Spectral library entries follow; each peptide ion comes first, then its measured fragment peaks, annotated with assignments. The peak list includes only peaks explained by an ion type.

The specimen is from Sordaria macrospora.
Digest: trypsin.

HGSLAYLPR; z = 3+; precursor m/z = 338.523
86.097 64 L/I immonium
110.072 21 H immonium
136.075 100 Y immonium
158.092 3 y1-NH3
175.119 42 y1
195.088 26 b2
207.113 4 int(AY-CO)
235.107 2 int(AY)
254.162 2 y2-H2O
255.145 21 y2-NH3
264.108 3 b3-H2O
272.172 95 y2
282.120 31 b3
367.207 12 a4
377.192 13 b4-H2O
385.256 42 y3
395.204 44 b4
438.246 13 a5
448.228 4 b5-H2O
466.240 50 b5
548.316 50 y4
601.309 9 a6
611.295 4 b6-H2O
619.350 8 y5
629.304 15 b6
Probability correct: 99%

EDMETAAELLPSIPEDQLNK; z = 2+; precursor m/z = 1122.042
245.076 2 b2
261.090 4 int(ME)
261.156 2 y2
272.122 1 int(AAE)
342.129 3 int(PED)
358.106 3 b3-H2O
373.171 2 int(ETAA)
376.117 3 b3
470.185 5 int(PEDQ)
477.163 1 a4
485.274 3 y4-NH3
502.299 7 y4
505.154 2 b4
583.272 7 int(PEDQL)
588.196 3 b5-H2O
617.331 5 y5
659.232 9 b6-H2O
677.245 5 b6
730.267 7 b7-H2O
748.282 7 b7
825.394 2 y7-H2O
826.398 8 y7-NH3
843.420 64 y7
859.317 10 b8-H2O
877.323 14 b8
956.486 6 y8
972.400 8 b9-H2O
990.411 12 b9
1043.529 4 y9
1103.487 2 b10
1140.585 100 y10
1236.648 2 y11-NH3
1253.677 11 y11
1254.671 16 y11 M+1
1495.772 3 y13
1566.807 2 y14
Probability correct: 99%

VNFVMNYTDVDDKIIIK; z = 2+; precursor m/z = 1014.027
147.112 13 y1
197.092 5 b2-NH3
214.119 71 b2
219.149 6 int(FV-CO)
247.144 5 int(FV)
260.198 14 y2
262.118 8 int(NF)
361.187 100 b3
373.280 10 y3
432.260 9 a4
460.254 16 b4
486.367 7 y4
492.227 10 int(NFVM)
591.291 6 b5
614.459 13 y5
729.486 10 y6
844.506 11 y7
943.592 9 y8
1058.620 9 y9
1159.663 31 y10
1322.740 10 y11
1436.757 22 y12
1437.760 22 y12 M+1
1550.769 12 y13-NH3
1567.816 14 y13
Probability correct: 99%

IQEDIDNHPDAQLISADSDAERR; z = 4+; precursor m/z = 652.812
201.123 3 int(IS)
213.085 1 int(PD)
225.123 8 b2-NH3
242.150 13 b2
252.108 3 int(NH)
331.221 2 y2
367.138 2 int(DNH)
412.183 1 int(PDAQ)
503.730 3 y9++
531.299 11 y4
708.346 2 y19+++
733.353 18 y6
813.400 2 y15-H2O++
831.364 1 y7-NH3
988.444 1 y9-H2O
989.423 4 y9-NH3
1005.449 2 y18++
1006.443 3 y9
1119.533 3 y10
1248.529 1 b11
1431.713 15 y13
1546.742 6 y14
1643.796 100 y15
1780.835 14 y16
1894.911 4 y17
2238.022 9 y20
2349.073 22 y21-H2O
2367.080 32 y21
2478.119 30 y22-NH3
Probability correct: 99%